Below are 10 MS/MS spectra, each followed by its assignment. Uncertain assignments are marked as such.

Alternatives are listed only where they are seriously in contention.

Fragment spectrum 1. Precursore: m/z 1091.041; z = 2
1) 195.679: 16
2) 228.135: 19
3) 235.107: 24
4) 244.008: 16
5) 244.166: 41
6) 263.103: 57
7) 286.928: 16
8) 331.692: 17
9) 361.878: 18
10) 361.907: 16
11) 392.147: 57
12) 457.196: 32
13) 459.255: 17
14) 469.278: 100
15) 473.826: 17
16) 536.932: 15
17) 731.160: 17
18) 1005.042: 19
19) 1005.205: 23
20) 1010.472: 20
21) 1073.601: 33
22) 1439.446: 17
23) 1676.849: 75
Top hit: FDELPTEEFAYSLGLPGAPK, 90%
PTMs: none
Matched intensity: 62%
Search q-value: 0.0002
Measured neutral mass: 2180.067 Da
Peak labels:
* 235.107 = a2
* 244.166 = y2
* 263.103 = b2
* 392.147 = b3
* 457.196 = PTEE internal
* 469.278 = y5
* 1073.601 = y11
* 1676.849 = y16

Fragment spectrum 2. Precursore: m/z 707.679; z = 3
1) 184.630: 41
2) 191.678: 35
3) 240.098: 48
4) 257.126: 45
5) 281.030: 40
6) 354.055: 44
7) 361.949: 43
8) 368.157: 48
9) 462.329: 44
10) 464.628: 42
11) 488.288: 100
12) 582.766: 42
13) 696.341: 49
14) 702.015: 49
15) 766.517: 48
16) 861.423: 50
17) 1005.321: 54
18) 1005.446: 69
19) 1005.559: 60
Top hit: QQQQQQQQQSHQQPPFK, 60%
Measured neutral mass: 2120.015 Da
Peak labels:
* 240.098 = b2-NH3
* 257.126 = b2
* 368.157 = b3-NH3
* 488.288 = y4
* 702.015 = prec-NH3^3

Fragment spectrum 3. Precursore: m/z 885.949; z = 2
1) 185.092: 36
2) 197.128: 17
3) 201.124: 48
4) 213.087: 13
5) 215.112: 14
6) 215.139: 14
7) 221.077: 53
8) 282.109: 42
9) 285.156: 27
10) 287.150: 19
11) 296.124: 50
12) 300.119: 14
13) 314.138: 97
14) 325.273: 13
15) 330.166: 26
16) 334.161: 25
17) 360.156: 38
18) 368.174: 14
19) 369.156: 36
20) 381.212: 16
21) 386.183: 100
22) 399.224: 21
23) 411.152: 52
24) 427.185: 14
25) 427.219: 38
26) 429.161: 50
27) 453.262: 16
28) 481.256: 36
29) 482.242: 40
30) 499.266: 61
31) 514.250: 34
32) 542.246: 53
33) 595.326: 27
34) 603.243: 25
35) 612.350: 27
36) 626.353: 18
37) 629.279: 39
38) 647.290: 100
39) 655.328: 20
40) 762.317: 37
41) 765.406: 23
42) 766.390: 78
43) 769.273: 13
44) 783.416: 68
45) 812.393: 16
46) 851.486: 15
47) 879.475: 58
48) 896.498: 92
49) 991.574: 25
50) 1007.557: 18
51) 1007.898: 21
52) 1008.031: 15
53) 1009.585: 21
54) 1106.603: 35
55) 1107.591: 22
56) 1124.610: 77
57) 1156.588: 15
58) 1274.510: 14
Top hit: QWAIINGIIDPSELSD, 99%
PTMs: none
Matched intensity: 71%
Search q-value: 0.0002
Measured neutral mass: 1769.883 Da
Peak labels:
* 185.092 = PS internal
* 201.124 = LS internal
* 213.087 = DP internal
* 221.077 = y2
* 282.109 = DPS-H2O internal
* 285.156 = ING internal
* 287.150 = a2
* 300.119 = DPS internal
* 330.166 = SEL internal
* 334.161 = y3
* 368.174 = b3-H2O
* 369.156 = b3-NH3
* 386.183 = b3
* 399.224 = GIID internal
* 427.219 = PSEL internal
* 429.161 = DPSE internal
* 481.256 = b4-H2O
* 482.242 = b4-NH3
* 499.266 = b4
* 514.250 = PSELS internal
* 595.326 = b5-NH3
* 612.350 = b5
* 629.279 = y6-H2O
* 647.290 = y6
* 762.317 = y7
* 765.406 = b7-H2O
* 766.390 = b7-NH3
* 783.416 = b7
* 879.475 = b8-NH3
* 896.498 = b8
* 991.574 = b9-H2O
* 1009.585 = b9
* 1106.603 = b10-H2O
* 1107.591 = b10-NH3
* 1124.610 = b10

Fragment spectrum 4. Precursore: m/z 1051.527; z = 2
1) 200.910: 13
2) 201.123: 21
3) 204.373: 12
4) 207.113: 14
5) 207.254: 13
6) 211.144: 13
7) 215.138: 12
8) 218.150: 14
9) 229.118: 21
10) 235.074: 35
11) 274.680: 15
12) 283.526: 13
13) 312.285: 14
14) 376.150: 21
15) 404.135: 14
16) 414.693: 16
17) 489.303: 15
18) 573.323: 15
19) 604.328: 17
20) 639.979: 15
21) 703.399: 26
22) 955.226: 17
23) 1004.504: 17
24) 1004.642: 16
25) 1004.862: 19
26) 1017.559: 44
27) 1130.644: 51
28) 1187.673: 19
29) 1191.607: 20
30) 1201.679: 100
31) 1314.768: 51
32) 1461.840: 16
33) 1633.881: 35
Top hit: M(ox)SSFGDFIALSNIVDVATAK, 99%
PTMs: oxidation on M1
Matched intensity: 56%
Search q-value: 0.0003
Measured neutral mass: 2101.039 Da
Peak labels:
* 201.123 = y2-NH3
* 218.150 = y2
* 235.074 = b2
* 489.303 = y5
* 604.328 = y6
* 703.399 = y7
* 1017.559 = y10
* 1130.644 = y11
* 1201.679 = y12
* 1314.768 = y13
* 1461.840 = y14
* 1633.881 = y16

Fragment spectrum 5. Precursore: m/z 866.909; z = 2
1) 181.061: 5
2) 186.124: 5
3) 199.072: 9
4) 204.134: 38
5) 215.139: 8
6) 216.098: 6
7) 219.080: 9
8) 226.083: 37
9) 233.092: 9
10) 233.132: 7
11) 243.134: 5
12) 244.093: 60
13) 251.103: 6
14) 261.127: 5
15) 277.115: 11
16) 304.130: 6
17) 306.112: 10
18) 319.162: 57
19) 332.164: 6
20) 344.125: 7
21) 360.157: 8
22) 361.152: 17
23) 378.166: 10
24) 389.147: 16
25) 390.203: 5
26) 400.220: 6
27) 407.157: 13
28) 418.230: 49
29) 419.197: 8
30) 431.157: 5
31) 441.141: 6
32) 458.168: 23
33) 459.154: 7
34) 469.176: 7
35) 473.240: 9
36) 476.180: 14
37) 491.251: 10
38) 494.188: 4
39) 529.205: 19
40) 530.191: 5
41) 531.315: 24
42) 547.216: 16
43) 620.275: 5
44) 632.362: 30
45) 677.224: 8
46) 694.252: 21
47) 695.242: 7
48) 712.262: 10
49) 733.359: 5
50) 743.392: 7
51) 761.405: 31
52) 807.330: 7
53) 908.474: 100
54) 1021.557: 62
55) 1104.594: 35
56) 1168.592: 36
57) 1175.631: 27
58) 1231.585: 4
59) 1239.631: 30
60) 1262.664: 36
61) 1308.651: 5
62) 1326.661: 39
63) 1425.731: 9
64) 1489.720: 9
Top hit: ENYSAM(ox)IFETIVDGK, 99%
PTMs: oxidation on M6
Matched intensity: 86%
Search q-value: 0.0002
Measured neutral mass: 1731.803 Da
Peak labels:
* 186.124 = y2-H2O
* 204.134 = y2
* 215.139 = TI internal
* 216.098 = a2
* 219.080 = AM(ox) internal
* 226.083 = b2-H2O
* 233.092 = YS-H2O internal
* 233.132 = M(ox)I-CO internal
* 244.093 = b2
* 251.103 = YS internal
* 261.127 = M(ox)I internal
* 306.112 = SAM(ox) internal
* 319.162 = y3
* 332.164 = AM(ox)I internal
* 360.157 = FET-H2O internal
* 378.166 = FET internal
* 389.147 = b3-H2O
* 390.203 = IFE internal
* 400.220 = y4-H2O
* 407.157 = b3
* 418.230 = y4
* 419.197 = SAM(ox)I internal
* 469.176 = YSAM(ox) internal
* 476.180 = b4-H2O
* 491.251 = IFET internal
* 494.188 = b4
* 531.315 = y5
* 547.216 = b5-H2O
* 632.362 = y6
* 694.252 = b6-H2O
* 695.242 = b6-NH3
* 712.262 = b6
* 743.392 = y7-H2O
* 761.405 = y7
* 807.330 = b7-H2O
* 908.474 = y8
* 1021.557 = y9
* 1104.594 = y10-CH4SO
* 1168.592 = y10
* 1175.631 = y11-CH4SO
* 1239.631 = y11
* 1262.664 = y12-CH4SO
* 1308.651 = y12-H2O
* 1326.661 = y12
* 1425.731 = y13-CH4SO
* 1489.720 = y13

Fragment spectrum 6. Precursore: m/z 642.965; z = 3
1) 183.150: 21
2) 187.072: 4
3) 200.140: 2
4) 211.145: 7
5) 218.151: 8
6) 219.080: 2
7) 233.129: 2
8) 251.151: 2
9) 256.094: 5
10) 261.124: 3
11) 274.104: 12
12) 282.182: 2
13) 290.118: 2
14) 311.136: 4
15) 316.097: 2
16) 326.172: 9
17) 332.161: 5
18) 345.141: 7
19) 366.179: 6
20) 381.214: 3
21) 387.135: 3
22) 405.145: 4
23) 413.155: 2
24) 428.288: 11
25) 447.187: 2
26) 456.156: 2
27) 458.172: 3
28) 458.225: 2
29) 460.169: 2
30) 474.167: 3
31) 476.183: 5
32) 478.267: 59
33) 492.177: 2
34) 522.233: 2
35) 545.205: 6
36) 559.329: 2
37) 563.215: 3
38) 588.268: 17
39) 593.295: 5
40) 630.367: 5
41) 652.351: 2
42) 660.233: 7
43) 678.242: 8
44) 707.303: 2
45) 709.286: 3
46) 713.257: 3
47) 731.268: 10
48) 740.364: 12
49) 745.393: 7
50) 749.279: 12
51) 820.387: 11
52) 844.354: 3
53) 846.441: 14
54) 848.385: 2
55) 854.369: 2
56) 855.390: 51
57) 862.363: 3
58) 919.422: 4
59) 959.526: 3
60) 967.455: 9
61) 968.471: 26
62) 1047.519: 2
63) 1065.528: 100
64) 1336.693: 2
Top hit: ADSMASDAIPIDFDPYAK, 99%
PTMs: none
Matched intensity: 80%
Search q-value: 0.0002
Measured neutral mass: 1925.873 Da
Peak labels:
* 183.150 = IP-CO internal
* 187.072 = b2
* 200.140 = y2-H2O
* 211.145 = IP internal
* 218.151 = y2
* 219.080 = SM internal
* 233.129 = PY-CO internal
* 256.094 = b3-H2O
* 261.124 = PY internal
* 274.104 = b3
* 282.182 = AIP internal
* 290.118 = SMA internal
* 326.172 = PID internal
* 332.161 = PYA internal
* 345.141 = ASDA internal
* 381.214 = y3
* 387.135 = b4-H2O
* 405.145 = b4
* 447.187 = DPYA internal
* 458.172 = b5-H2O
* 476.183 = b5
* 478.267 = y4
* 545.205 = b6-H2O
* 563.215 = b6
* 588.268 = PIDFD internal
* 593.295 = y5
* 660.233 = b7-H2O
* 678.242 = b7
* 731.268 = b8-H2O
* 740.364 = y6
* 749.279 = b8
* 844.354 = b9-H2O
* 855.390 = y7
* 862.363 = b9
* 919.422 = y17-H2O^2
* 968.471 = y8
* 1047.519 = y9-H2O
* 1065.528 = y9

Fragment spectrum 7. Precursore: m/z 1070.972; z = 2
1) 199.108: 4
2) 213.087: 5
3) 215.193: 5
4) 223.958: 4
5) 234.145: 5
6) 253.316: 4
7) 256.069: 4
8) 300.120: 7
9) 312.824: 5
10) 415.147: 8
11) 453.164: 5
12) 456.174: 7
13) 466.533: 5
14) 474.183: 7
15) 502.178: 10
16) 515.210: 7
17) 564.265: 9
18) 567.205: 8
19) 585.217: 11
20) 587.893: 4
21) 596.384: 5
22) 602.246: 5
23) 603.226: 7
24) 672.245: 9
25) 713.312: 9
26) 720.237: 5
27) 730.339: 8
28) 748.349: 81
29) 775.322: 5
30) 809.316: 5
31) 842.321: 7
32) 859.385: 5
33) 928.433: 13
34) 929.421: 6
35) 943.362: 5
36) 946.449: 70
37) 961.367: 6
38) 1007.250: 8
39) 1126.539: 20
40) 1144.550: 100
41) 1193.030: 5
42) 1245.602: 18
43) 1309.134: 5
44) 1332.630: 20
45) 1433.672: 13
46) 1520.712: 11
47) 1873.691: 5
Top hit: ETSDSTSTSTPTPTPSTNDSK, 90%
PTMs: none
Matched intensity: 74%
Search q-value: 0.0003
Measured neutral mass: 2139.929 Da
Peak labels:
* 199.108 = TP internal
* 213.087 = b2-H2O
* 234.145 = y2
* 300.120 = b3-H2O
* 415.147 = b4-H2O
* 502.178 = b5-H2O
* 515.210 = PSTND internal
* 564.265 = y5
* 602.246 = PSTNDS internal
* 603.226 = b6-H2O
* 730.339 = y7-H2O
* 748.349 = y7
* 809.316 = b8
* 928.433 = y9-H2O
* 929.421 = y9-NH3
* 946.449 = y9
* 1126.539 = y11-H2O
* 1144.550 = y11
* 1245.602 = y12
* 1332.630 = y13
* 1433.672 = y14
* 1520.712 = y15

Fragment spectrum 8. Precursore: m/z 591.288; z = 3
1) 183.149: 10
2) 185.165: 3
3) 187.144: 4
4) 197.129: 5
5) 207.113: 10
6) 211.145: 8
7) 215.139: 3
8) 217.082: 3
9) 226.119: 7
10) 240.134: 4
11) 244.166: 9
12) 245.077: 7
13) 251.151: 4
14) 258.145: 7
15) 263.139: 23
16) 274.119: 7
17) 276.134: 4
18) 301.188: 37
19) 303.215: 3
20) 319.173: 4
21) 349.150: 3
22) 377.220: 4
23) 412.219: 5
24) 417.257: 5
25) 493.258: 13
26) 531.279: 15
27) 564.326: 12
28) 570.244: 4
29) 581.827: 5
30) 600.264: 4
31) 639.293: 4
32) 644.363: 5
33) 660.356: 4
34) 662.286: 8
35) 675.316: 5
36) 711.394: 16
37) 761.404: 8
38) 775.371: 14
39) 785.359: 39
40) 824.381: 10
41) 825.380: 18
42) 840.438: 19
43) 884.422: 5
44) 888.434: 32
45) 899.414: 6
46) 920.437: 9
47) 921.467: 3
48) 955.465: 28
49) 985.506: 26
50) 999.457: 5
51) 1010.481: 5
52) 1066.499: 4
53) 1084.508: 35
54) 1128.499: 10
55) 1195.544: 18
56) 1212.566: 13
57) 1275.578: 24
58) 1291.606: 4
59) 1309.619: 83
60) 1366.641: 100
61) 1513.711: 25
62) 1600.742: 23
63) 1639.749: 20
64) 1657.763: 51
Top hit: LHDGTNFVDEITEPGK, 90%
PTMs: none
Matched intensity: 17%
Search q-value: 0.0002
Measured neutral mass: 1770.842 Da
Peak labels:
* 251.151 = b2
* 301.188 = y3
* 412.219 = y4-H2O
* 531.279 = y5
* 644.363 = y6
* 785.359 = b7
* 884.422 = b8
* 888.434 = y8
* 999.457 = b9
* 1128.499 = b10

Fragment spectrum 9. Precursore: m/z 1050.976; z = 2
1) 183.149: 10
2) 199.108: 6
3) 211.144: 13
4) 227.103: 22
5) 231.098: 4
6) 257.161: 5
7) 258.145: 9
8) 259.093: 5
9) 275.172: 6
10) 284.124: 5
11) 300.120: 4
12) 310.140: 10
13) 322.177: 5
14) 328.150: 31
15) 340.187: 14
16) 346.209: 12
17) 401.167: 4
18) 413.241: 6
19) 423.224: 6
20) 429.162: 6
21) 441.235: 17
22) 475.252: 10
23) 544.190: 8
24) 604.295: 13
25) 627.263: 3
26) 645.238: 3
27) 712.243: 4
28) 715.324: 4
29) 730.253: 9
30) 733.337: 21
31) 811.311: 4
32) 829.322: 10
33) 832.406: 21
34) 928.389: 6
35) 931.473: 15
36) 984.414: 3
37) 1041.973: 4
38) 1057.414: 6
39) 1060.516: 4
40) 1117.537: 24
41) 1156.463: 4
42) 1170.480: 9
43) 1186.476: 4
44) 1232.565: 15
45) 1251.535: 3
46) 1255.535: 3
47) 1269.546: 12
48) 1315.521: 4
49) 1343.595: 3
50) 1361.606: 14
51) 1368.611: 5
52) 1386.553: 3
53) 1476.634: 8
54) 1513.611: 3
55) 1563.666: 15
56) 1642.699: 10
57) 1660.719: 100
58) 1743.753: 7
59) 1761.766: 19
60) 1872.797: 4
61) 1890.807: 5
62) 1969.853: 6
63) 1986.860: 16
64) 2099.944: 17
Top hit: LPETPSDEDGEVVEEEAQK, 99%
PTMs: none
Matched intensity: 85%
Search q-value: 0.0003
Measured neutral mass: 2099.937 Da
Peak labels:
* 183.149 = a2
* 199.108 = TP internal
* 211.144 = b2
* 227.103 = PE internal
* 231.098 = ET internal
* 257.161 = y2-H2O
* 258.145 = y2-NH3
* 259.093 = EE internal
* 275.172 = y2
* 300.120 = PSD internal
* 310.140 = PET-H2O internal
* 322.177 = b3-H2O
* 328.150 = PET internal
* 340.187 = b3
* 346.209 = y3
* 401.167 = TPSD internal
* 413.241 = a4
* 423.224 = b4-H2O
* 429.162 = PSDE internal
* 441.235 = b4
* 475.252 = y4
* 544.190 = PSDED internal
* 604.295 = y5
* 627.263 = PETPSD internal
* 715.324 = y6-H2O
* 733.337 = y6
* 832.406 = y7
* 931.473 = y8
* 984.414 = b9
* 1041.973 = prec-H2O^2
* 1060.516 = y9
* 1117.537 = y10
* 1170.480 = b11
* 1232.565 = y11
* 1251.535 = b12-H2O
* 1269.546 = b12
* 1343.595 = y12-H2O
* 1361.606 = y12
* 1368.611 = b13
* 1476.634 = y13
* 1563.666 = y14
* 1642.699 = y15-H2O
* 1660.719 = y15
* 1743.753 = y16-H2O
* 1761.766 = y16
* 1872.797 = y17-H2O
* 1890.807 = y17
* 1969.853 = y18-H2O

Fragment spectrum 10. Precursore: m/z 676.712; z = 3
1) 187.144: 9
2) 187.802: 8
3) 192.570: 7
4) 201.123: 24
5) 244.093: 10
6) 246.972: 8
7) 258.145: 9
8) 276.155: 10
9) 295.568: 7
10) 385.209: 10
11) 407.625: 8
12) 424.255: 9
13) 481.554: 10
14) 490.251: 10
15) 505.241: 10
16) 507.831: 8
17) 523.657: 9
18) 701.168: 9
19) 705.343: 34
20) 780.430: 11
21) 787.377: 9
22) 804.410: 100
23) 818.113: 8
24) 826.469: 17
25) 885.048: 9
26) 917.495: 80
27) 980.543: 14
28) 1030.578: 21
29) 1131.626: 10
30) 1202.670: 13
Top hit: SIQDIVGLATLIVNTDVEK, 99%
PTMs: none
Matched intensity: 74%
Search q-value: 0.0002
Measured neutral mass: 2027.114 Da
Peak labels:
* 201.123 = b2
* 244.093 = QD internal
* 258.145 = y2-H2O
* 276.155 = y2
* 385.209 = DIVG internal
* 490.251 = y4
* 705.343 = y6
* 787.377 = y7-NH3
* 804.410 = y7
* 826.469 = b8
* 917.495 = y8
* 980.543 = b10-H2O
* 1030.578 = y9
* 1131.626 = y10
* 1202.670 = y11

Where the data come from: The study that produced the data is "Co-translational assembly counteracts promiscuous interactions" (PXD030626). organism=Saccharomyces cerevisiae. The study asks whether structural motifs in yeast nucleoporins drive co-translational assembly of nuclear pore subcomplexes. Quantitative mass spectrometry of StrepII-tagged Nsp1 pull-downs compared complex composition between Nup57 wild-type and Nup57 mutant strains (alpha-beta domain deletion and CCS1 chimeras with Nup82). The digesting enzyme was trypsin. The instrument in this experiment was Orbitrap Fusion Lumos. The peak lists were processed by MaxQuant, which moves fragments of known charge to their 1+ m/z.